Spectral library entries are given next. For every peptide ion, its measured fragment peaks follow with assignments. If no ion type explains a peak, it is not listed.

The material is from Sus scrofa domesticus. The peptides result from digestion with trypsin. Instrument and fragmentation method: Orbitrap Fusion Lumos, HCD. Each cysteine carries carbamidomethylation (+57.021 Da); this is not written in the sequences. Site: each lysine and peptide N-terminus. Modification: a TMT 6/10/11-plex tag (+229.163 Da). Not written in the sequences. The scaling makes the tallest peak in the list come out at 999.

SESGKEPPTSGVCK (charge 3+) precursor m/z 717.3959
230.170: 999 whole tag
317.202: 46 b1
376.276: 338 y1
418.250: 35 a2
446.245: 91 b2
474.282: 60 b5^2+
533.277: 37 b3
536.306: 156 y2
537.794: 62 y8^2+
538.803: 189 b6^2+
587.329: 98 b7^2+
635.377: 45 y3
692.395: 73 y4
758.407: 35 b11^2+
779.428: 134 y5
880.476: 58 y6
947.554: 54 b5
977.528: 119 y7
1074.580: 291 y8
Confidence: 99%